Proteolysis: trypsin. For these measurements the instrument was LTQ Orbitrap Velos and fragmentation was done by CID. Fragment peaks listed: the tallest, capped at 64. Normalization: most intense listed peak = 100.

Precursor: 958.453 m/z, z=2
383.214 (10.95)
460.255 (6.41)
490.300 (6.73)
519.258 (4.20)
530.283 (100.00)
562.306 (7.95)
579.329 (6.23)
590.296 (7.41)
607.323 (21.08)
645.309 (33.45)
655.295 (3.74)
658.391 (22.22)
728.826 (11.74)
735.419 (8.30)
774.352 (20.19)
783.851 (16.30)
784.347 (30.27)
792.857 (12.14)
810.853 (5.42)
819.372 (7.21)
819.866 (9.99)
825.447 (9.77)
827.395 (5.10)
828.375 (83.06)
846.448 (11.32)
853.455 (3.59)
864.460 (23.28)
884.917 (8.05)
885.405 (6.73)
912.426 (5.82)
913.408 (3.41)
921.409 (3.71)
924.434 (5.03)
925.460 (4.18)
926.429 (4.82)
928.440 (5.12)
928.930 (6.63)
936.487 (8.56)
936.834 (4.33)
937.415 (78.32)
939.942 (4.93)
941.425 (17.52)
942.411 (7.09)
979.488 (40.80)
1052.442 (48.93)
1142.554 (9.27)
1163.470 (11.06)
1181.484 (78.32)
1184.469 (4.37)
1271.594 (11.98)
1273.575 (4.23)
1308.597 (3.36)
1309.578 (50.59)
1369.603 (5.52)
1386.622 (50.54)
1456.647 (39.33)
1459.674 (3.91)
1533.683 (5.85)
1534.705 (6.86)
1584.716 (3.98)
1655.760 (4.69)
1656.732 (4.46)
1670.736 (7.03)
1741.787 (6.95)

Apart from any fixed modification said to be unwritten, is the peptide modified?
Yes, this peptide has deamidation on Q10 and deamidation on N11.

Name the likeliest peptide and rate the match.
FIAQFKEDYQ[Deamidated]N[Deamidated]FHAR 99%

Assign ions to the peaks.
y3: 383.214
b4: 460.255
y4: 530.283
a5: 579.329
b5-NH3: 590.296
b5: 607.323
y5: 645.309
y10²⁺: 655.295
y11²⁺: 728.826
b6: 735.419
y6: 774.352
y12-H2O²⁺: 783.851
y12-NH3²⁺: 784.347
y12²⁺: 792.857
y13-H2O²⁺: 819.372
y13-NH3²⁺: 819.866
y13²⁺: 828.375
b7-H2O: 846.448
b7: 864.460
y14²⁺: 884.917
y7: 937.415
b8: 979.488
y8: 1052.442
b9: 1142.554
y9-H2O: 1163.470
y9: 1181.484
b10: 1271.594
y10: 1309.578
b11-NH3: 1369.603
b11: 1386.622
y11: 1456.647
b12: 1533.683
y12: 1584.716
b13: 1670.736
b14: 1741.787